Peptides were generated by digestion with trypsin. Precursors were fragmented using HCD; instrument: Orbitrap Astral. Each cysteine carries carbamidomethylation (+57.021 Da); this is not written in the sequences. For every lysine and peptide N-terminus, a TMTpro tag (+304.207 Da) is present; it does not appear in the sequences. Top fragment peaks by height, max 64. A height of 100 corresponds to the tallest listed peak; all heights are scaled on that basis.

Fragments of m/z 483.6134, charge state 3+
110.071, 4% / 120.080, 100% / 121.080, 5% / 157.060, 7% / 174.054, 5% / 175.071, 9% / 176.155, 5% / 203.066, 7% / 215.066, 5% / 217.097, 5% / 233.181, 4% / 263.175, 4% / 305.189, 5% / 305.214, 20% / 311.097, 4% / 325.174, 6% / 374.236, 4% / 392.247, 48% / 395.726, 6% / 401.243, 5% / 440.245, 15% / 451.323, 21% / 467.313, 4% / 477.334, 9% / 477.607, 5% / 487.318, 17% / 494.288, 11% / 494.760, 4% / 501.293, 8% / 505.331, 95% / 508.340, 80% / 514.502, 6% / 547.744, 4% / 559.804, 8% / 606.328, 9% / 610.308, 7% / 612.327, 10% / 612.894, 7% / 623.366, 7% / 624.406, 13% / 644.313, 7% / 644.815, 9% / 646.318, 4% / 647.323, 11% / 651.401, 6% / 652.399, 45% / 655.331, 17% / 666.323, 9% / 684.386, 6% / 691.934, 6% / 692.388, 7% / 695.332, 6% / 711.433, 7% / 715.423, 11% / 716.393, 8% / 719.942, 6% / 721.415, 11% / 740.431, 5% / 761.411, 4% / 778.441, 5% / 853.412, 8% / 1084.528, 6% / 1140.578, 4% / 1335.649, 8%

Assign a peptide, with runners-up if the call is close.
SIFSSDGK (0.99)

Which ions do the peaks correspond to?
120.080	imm F
157.060	internal SS-H2O
175.071	internal SS
203.066	internal SD
305.214	cleaved tag
392.247	b1
451.323	y1
477.334	a2
477.607	p-H2O 3+
487.318	b2-H2O
505.331	b2
508.340	y2
623.366	y3
624.406	a3
652.399	b3
692.388	y4-H2O
721.415	b4-H2O